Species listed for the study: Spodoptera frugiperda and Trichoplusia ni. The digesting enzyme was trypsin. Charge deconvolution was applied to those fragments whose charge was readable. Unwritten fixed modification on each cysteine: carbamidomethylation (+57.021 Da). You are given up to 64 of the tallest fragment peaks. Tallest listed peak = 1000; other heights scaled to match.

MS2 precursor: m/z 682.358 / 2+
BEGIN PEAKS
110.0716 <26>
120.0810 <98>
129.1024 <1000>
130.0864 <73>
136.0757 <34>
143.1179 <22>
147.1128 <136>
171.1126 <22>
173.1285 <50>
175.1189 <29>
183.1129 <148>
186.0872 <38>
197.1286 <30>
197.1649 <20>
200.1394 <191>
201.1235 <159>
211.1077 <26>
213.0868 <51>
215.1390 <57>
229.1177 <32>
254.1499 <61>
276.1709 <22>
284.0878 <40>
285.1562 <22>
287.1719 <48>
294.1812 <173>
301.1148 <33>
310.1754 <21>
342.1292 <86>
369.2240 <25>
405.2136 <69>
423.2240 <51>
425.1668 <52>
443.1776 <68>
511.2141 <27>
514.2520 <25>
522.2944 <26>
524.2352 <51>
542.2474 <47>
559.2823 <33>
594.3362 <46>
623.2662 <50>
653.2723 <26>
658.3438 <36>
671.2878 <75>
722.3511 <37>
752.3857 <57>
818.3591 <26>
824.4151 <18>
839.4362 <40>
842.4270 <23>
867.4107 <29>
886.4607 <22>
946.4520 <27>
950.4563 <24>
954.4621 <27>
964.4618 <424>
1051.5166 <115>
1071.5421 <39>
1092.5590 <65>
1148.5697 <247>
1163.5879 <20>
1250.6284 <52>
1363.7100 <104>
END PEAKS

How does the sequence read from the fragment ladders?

The neutral mass calculated from the precursor m/z 682.358 and charge 2+ is 1362.701 Da.

y ions: C-terminus first, starting mass water plus a proton (19.018):
y1 147.1128: +128.0950 = K
y2 294.1812: +147.0684 = F
y3 423.2240: +129.0428 = E
y4 522.2944: +99.0704 = V
y6 752.3857: +230.0913 = a gap that could be E + T, or M + V
y7 867.4107: +115.0250 = D
y8 964.4618: +97.0511 = P
y9 1092.5590: +128.0972 = K
y10 1163.5879: +71.0289 = A
y11 1250.6284: +87.0405 = S
End of the y ladder to MH+: 113.08 = L/I

The b-ion series, read from the N-terminus, with a start of 1.007 (one proton):
b2 201.1235: +200.1162 = a gap that could be L/I + S, or T + V
b ion 842.4270: +641.3035 = a gap, not read here

These singly charged ions give only part of the sequence: LSAKPD(230.0913 Da)VEFK. Each L may be isoleucine.

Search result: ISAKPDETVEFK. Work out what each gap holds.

- ET: calculated 230.090, observed 230.0913
The peptide's calculated mass is 1362.703 Da.

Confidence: very strong, 99%
Peaks accounted for:
mz,ion
120.0810,imm(F)
129.1024,y1-H2O+
130.0864,y1-NH3+
147.1128,y1+
173.1285,a2+
183.1129,b2-H2O+
201.1235,b2+
254.1499,b3-H2O+
276.1709,y2-H2O+
287.1719,int. SAK
294.1812,y2+
342.1292,int. PDE
405.2136,y3-H2O+
423.2240,y3+
443.1776,int. PDET
522.2944,y4+
542.2474,int. PDETV
671.2878,int. PDETVE
752.3857,y6+
824.4151,b8-H2O+
842.4270,b8+
867.4107,y7+
946.4520,y8-H2O+
964.4618,y8+
1092.5590,y9+
1163.5879,y10+
1250.6284,y11+
1363.7100,prec+